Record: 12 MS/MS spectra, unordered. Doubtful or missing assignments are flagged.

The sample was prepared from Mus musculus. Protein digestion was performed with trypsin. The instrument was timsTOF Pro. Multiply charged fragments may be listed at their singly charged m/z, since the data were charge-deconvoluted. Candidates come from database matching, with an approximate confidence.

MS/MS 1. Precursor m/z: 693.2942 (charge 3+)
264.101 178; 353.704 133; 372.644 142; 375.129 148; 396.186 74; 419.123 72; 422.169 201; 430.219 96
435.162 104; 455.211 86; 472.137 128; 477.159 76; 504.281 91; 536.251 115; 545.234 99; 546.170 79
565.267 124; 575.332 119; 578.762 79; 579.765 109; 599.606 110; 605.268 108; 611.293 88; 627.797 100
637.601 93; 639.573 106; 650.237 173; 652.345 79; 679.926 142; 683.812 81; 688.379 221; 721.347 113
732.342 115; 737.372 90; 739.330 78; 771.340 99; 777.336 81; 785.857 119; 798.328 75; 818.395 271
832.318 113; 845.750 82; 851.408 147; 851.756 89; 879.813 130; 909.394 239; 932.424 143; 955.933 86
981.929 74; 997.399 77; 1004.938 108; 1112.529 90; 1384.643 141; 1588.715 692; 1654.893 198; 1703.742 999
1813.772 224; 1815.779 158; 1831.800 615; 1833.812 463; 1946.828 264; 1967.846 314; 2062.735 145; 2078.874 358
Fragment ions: 375.129 = b3, 422.169 = y3, 578.762 = y9++, 683.812 = y11-H2O++, 785.857 = y13-H2O++, 932.424 = y7, 981.929 = y16++, 1384.643 = y11, 1588.715 = y13, 1703.742 = y14, 1813.772 = y15-H2O, 1831.800 = y15
Top hit: DMQDGFDISHNPWIC(+57.02)DK
Match probability: 99%

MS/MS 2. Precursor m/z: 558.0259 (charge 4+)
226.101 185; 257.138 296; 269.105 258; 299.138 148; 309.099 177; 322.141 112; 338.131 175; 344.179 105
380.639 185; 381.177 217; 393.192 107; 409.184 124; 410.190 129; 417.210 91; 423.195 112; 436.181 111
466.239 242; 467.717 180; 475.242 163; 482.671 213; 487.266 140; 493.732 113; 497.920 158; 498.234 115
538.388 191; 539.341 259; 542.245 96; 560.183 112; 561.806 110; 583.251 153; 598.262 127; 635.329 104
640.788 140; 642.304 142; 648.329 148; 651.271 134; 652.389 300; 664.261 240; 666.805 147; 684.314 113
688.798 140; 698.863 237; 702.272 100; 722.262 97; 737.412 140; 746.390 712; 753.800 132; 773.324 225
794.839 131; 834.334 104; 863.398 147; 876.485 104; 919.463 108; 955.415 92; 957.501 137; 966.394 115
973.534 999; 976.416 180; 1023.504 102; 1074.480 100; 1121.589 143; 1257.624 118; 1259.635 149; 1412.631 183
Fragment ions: 322.141 = int(SSF), 487.266 = y8++, 497.920 = y12+++, 652.389 = y5, 746.390 = y12++, 876.485 = y7, 919.463 = y15-NH3++, 973.534 = y8
Top hit: SISSFTDPHHFPSHNHIIR
Match probability: 60%

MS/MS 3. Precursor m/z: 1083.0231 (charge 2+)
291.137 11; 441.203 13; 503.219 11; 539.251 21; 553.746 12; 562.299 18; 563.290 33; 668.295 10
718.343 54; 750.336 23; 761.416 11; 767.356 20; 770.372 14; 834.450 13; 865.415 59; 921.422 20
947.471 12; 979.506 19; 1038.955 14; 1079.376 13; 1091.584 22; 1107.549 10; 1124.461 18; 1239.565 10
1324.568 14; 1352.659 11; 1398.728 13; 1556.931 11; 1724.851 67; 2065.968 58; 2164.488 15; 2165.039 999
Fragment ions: 441.203 = b4, 718.343 = y6, 750.336 = b7-NH3, 767.356 = b7, 865.415 = y7, 1091.584 = y9, 1724.851 = y14, 2065.968 = y17, 2165.039 = parent
Top hit: VPEDPTQC(+57.02)FLLFANQTER
Match probability: 90%

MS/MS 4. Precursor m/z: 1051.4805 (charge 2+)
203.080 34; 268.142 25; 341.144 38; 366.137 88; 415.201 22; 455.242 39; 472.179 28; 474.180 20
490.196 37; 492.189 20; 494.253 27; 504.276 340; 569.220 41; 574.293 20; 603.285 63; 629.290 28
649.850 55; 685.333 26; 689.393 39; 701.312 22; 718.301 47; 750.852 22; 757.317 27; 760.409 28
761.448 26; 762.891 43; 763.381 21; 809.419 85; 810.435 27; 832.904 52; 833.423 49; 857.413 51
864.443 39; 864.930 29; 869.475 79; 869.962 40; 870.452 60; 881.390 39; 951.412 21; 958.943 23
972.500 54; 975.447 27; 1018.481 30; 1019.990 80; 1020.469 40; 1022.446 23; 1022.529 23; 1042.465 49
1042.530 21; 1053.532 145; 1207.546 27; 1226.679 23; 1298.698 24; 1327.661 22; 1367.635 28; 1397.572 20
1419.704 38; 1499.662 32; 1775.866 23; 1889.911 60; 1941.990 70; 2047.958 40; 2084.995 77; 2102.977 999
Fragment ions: 472.179 = b5-H2O, 490.196 = b5, 504.276 = y4, 603.285 = b6, 689.393 = y6, 718.301 = b7, 757.317 = b8-H2O, 857.413 = y16++, 1022.529 = y9, 1042.465 = parent-H2O++, 1327.661 = y12, 1367.635 = y13-NH3, 1499.662 = y14
Top hit: ADAMTLDGGTM(+15.99)FDAGKPPYK
Match probability: 90%

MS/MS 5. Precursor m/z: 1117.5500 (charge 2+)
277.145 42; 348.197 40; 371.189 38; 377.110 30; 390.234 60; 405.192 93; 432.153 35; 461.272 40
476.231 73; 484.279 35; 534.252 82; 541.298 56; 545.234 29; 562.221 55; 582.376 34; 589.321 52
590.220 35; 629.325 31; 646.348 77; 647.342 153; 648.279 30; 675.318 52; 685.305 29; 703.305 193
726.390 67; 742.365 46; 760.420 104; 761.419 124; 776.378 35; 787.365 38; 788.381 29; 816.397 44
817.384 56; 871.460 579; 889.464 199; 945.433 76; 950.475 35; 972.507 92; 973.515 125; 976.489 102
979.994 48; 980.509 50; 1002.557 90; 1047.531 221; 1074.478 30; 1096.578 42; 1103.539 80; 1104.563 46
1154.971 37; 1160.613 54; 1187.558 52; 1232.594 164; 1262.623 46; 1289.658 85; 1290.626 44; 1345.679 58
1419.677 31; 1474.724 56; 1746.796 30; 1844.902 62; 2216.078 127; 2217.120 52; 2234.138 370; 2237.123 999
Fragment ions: 405.192 = y3, 432.153 = int(AAC(+57.02)E), 476.231 = y4, 589.321 = y5, 590.220 = b6, 685.305 = b7-H2O, 703.305 = b7, 816.397 = b8, 945.433 = b9, 976.489 = y9, 1047.531 = y10, 1074.478 = b10, 1160.613 = y11, 1187.558 = b11, 1289.658 = y12
Top hit: SAAC(+57.02)EALLEEIATNTAIAEEK
Match probability: 99%

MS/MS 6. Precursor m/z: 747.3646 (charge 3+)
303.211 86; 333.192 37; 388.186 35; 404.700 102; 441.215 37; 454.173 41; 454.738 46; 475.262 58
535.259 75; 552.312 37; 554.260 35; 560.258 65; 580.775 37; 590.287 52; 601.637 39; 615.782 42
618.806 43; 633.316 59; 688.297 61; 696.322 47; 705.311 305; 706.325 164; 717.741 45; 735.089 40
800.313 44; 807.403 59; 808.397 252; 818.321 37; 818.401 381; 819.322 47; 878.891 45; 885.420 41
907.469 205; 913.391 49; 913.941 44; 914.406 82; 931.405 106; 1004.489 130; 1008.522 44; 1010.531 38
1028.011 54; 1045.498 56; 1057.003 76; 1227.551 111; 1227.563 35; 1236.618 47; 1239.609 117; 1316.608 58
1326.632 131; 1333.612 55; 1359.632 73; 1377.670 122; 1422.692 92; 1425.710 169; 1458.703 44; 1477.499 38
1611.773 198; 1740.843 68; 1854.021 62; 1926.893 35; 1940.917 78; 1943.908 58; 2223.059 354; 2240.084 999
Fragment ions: 303.211 = y2, 333.192 = b3, 404.700 = b7++, 475.262 = y4, 590.287 = y5, 618.806 = b11++, 688.297 = y6-NH3, 705.311 = y6, 808.397 = b7, 818.401 = y7, 907.469 = b8, 1004.489 = y8, 1008.522 = b9, 1236.618 = b11, 1316.608 = y11-NH3, 1333.612 = y11, 1422.692 = b12, 2240.084 = parent
Top hit: KGFTTC(+57.02)IVTNNWLDDGDKR
Match probability: 99%

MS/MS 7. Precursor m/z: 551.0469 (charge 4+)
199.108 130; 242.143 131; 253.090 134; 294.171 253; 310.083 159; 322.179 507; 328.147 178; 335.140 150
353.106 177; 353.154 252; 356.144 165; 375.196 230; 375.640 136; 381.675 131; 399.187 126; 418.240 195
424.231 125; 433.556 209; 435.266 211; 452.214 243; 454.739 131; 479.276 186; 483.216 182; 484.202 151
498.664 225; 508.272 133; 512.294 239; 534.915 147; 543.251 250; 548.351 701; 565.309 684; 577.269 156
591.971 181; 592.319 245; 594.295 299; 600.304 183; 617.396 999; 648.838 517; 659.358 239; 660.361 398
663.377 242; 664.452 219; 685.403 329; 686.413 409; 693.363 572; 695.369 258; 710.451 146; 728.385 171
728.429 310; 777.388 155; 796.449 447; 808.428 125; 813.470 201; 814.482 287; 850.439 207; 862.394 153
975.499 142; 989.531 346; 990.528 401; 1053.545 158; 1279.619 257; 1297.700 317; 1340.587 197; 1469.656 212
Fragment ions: 322.179 = y2, 353.154 = int(SQH), 356.144 = int(PEE), 418.240 = y3-NH3, 435.266 = y3, 484.202 = int(PEEQ), 548.351 = y4, 565.309 = b5, 591.971 = y14+++, 600.304 = y9++, 648.838 = y10++, 685.403 = y5, 796.449 = y6-NH3, 813.470 = y6, 1053.545 = y8-NH3, 1279.619 = y10-NH3
Top hit: LVSQHLQVPEEQQHLLFR
Match probability: 90%

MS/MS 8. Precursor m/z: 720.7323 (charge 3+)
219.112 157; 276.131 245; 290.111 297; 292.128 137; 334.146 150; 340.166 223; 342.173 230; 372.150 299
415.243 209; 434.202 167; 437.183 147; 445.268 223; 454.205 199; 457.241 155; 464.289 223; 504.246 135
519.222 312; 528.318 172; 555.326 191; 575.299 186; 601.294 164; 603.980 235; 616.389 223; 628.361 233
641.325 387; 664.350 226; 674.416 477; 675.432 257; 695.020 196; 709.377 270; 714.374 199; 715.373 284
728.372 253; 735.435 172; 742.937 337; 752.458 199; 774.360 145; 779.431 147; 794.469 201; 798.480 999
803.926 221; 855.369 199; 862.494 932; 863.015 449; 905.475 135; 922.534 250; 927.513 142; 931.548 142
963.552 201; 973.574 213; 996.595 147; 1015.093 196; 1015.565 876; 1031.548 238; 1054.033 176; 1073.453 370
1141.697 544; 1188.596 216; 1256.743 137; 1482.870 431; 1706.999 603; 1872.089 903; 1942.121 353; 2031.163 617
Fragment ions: 434.202 = int(SAFQ), 437.183 = b4, 464.289 = y4, 528.318 = int(PLGFI), 674.416 = y6, 774.360 = b7-H2O, 798.480 = y14++, 862.494 = y15++, 927.513 = y16-NH3++, 931.548 = y8, 1015.093 = y18++, 1141.697 = y10, 1482.870 = y13, 1706.999 = y15-NH3, 1942.121 = y17
Top hit: MSAFQINLNPLKEPLGFIK
Match probability: 99%

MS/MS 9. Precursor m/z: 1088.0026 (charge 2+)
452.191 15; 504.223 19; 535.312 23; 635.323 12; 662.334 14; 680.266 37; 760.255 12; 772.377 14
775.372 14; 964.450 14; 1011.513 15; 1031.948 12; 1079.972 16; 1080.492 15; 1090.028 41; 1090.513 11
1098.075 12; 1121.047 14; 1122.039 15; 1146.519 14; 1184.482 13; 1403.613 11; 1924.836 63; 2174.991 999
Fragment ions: 635.323 = b6, 680.266 = y5, 772.377 = b7, 1011.513 = b10, 1403.613 = y12, 1924.836 = y17, 2174.991 = parent
Top hit: IHPEASHPAAIQQDSC(+57.02)EER
Match probability: 90%

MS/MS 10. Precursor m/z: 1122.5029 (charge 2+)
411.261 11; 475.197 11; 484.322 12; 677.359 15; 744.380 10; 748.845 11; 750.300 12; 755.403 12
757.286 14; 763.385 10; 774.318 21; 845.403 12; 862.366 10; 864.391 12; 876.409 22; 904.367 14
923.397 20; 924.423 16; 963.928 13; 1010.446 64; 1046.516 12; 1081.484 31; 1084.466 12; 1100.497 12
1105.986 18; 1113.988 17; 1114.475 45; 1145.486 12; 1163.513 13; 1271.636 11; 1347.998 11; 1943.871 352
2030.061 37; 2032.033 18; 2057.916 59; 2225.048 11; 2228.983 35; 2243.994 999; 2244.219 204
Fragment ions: 757.286 = b6-NH3, 763.385 = y7, 774.318 = b6, 904.367 = b7-NH3, 963.928 = y17-NH3++, 1010.446 = y9, 1081.484 = y10, 1113.988 = parent-NH3++, 1163.513 = b9, 1943.871 = y17, 2057.916 = y18, 2243.994 = parent
Top hit: WNPFNDFEIASC(+57.02)SEDATIK
Match probability: 90%

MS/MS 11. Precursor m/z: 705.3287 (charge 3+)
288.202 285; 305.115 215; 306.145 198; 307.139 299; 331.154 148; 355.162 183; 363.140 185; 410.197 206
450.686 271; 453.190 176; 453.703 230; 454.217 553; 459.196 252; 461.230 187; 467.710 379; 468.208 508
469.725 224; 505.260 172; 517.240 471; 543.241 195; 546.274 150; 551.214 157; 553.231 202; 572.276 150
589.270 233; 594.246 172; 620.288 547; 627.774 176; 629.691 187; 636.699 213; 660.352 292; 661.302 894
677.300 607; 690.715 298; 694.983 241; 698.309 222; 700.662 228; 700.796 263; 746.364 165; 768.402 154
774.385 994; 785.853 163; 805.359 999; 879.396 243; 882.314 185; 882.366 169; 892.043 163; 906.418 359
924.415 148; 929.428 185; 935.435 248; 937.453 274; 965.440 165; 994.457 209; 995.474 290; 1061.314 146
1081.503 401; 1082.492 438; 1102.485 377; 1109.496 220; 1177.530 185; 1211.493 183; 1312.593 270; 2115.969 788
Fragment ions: 331.154 = y5++, 459.196 = b8-NH3++, 467.710 = b8++, 505.260 = int(RNPH), 517.240 = b9++, 546.274 = y4, 589.270 = b11++, 620.288 = b5, 661.302 = y5, 677.300 = b6, 774.385 = y6, 805.359 = b7, 937.453 = y7, 994.457 = y8, 1081.503 = y9, 1102.485 = b10-H2O, 1177.530 = b11
Top hit: DRNPHGQEVSGYIDYAHR
Match probability: 99%

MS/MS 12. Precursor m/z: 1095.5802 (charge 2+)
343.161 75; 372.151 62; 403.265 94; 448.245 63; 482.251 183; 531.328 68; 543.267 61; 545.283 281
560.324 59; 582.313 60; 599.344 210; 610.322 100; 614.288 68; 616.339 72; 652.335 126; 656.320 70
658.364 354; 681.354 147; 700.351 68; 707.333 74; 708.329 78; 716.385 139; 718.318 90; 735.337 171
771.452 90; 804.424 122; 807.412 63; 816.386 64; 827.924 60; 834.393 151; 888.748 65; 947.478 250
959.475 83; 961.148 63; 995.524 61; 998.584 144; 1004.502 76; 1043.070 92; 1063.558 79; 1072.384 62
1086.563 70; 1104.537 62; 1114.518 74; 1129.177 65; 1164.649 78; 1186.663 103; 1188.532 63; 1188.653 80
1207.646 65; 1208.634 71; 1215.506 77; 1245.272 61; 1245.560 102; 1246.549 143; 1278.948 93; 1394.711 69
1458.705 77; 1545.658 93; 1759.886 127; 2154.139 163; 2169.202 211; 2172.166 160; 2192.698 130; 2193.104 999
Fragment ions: 545.283 = y4, 616.339 = b6, 658.364 = y5, 771.452 = y6, 804.424 = b8, 807.412 = y16-H2O++, 998.584 = y9, 1004.502 = b10, 1086.563 = parent-H2O++, 1186.663 = y11, 1759.886 = y17
Top hit: FGLLQGTSAETSGGLLIC(+57.02)LPR
Match probability: 90%